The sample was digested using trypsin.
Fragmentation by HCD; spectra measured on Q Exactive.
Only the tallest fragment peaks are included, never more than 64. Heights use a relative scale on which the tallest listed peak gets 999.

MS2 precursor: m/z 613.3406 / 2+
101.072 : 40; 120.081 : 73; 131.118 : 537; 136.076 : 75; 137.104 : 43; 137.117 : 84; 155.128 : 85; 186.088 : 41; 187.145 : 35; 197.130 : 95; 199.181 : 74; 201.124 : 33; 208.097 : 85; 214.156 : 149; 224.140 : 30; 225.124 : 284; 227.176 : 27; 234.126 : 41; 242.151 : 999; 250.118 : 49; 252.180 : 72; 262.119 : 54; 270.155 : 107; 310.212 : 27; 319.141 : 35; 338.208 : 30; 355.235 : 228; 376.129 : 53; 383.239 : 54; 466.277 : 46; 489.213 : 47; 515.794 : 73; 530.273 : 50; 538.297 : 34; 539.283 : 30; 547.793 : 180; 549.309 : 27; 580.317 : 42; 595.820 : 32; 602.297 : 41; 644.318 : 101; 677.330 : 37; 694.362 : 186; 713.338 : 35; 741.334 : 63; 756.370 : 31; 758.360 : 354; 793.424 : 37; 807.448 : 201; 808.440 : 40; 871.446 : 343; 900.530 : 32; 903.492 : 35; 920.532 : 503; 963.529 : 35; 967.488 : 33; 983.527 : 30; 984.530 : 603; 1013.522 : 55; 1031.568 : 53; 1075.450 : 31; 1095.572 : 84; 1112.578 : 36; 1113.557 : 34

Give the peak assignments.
[(155.128, "y1 +K[Label:13C(6)15N(2)]"), (270.155, "y2 +D"), (383.239, "y3 +L"), (530.273, "y4 +M[Oxidation]"), (644.318, "y5 +N"), (758.360, "y6 +N"), (871.446, "y7 +I"), (984.530, "y8 +L"), (242.151, "b2 +IQ"), (355.235, "b3 +L"), (137.117, "y1-H2O"), (466.277, "y4-CH4SO"), (580.317, "y5-CH4SO"), (694.362, "y6-CH4SO"), (741.334, "y6-NH3"), (807.448, "y7-CH4SO"), (920.532, "y8-CH4SO"), (1095.572, "y9-NH3"), (547.793, "y9-H2O++"), (224.140, "b2-H2O"), (225.124, "b2-NH3"), (338.208, "b3-NH3"), (214.156, "a2"), (199.181, "internal-LI-CO"), (227.176, "internal-LI"), (376.129, "internal-NNM[Oxidation]"), (489.213, "internal-INNM[Oxidation]"), (101.072, "imm. Q")]

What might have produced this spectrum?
{"IQLINNM[Oxidation]LDK[Label:13C(6)15N(2)]": "99%"}

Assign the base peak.
The annotation at m/z 242.151 is b2, which stands for the first 2 residues (IQ), charge 1+.

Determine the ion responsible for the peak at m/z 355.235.
The identity of the m/z 355.235 peak is b3: the first 3 residues (IQL), charge 1+.

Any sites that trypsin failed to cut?
No, none.

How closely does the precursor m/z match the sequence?
Theoretical m/z = 613.3387, thus error = +3.2 ppm.